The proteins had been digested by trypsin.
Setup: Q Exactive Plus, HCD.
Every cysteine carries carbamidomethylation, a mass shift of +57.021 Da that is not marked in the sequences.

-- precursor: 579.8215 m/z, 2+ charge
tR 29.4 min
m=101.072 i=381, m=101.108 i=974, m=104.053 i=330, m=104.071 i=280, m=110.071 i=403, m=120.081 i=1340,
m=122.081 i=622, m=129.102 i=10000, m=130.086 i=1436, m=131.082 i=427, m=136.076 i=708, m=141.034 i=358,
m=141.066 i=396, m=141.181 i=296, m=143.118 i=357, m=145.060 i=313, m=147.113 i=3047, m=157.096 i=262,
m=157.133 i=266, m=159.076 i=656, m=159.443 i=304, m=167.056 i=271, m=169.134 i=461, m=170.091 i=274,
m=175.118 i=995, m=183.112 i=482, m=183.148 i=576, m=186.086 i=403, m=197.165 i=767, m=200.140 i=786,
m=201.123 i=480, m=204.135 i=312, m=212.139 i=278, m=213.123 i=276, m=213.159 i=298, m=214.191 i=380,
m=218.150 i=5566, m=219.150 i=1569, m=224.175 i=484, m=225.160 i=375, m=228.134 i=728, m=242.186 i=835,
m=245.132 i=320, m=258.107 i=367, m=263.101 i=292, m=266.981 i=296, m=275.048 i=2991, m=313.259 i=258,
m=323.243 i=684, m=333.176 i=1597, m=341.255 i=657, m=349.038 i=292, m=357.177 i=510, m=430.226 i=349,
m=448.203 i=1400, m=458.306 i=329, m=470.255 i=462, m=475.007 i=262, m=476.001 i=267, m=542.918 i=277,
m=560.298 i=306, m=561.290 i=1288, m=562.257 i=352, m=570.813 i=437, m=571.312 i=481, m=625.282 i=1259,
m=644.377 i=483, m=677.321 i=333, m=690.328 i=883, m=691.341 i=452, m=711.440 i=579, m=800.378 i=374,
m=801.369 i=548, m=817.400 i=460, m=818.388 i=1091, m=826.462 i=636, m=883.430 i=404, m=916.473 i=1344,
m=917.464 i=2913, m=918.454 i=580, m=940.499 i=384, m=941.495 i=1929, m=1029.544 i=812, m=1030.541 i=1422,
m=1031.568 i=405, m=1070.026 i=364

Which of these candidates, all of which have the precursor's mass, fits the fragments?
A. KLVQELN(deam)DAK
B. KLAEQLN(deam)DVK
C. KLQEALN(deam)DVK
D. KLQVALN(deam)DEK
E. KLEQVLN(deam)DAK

KLVQELN(deam)DAK, labeled A. Matched b and y ions stand at 14 for A, 4 for B, 4 for C, 5 for D and 11 for E.

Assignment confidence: confident, 99%
Assignments:
129.10: y1-H2O
218.15: y2
147.11: y1
917.46: y8
941.50: b8
333.18: y3
130.09: y1-NH3
1030.54: y9
448.20: y4
561.29: y5
818.39: y7
101.11: a1
690.33: y6
242.19: b2
200.14: y2-H2O
228.13: int VQ
323.24: b3-H2O
341.26: b3
826.46: b7
711.44: b6
801.37: y7-NH3
357.18: int VQE
224.18: b2-H2O
571.31: prec-NH3++
201.12: y2-NH3
570.81: prec-H2O++
101.07: Imm-Q
214.19: a2
225.16: b2-NH3
800.38: y7-H2O
258.11: int QE
213.16: int LV
313.26: a3